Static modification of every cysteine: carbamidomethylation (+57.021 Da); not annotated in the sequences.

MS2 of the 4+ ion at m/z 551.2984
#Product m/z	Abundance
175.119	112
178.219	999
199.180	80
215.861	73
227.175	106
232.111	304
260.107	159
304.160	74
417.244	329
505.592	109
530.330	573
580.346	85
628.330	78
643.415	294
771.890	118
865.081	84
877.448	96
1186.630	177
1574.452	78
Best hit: CVNPETK[GG]RPYTVILIER 90%
Modifications: a diglycine remnant of ubiquitin on K7
Calculated monoisotopic mass: 2201.1627 Da
Precursor error: +0.8 ppm
Bonds covered: 6 of 16
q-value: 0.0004
Protein match: Ribosome maturation protein SBDS (SBDS, Q9Y3A5)
Residues: 119-135
Protein's organism: Homo sapiens
Observed mass: 2201.164 Da
Order taken from the database: C1-V2, N3-V12
Explained peaks: y1 at 175.119, int IL-CO at 199.180, int IL at 227.175, a2 at 232.111, b2 at 260.107, y2 at 304.160, y3 at 417.244, y4 at 530.330, y5 at 643.415

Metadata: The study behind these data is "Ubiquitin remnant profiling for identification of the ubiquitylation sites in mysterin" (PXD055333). The sample is from Homo sapiens. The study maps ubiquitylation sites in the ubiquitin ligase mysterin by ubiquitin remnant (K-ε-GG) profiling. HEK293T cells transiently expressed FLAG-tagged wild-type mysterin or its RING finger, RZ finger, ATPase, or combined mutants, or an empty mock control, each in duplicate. Digest: trypsin. Fragmentation by HCD; spectra measured on Orbitrap Fusion Lumos.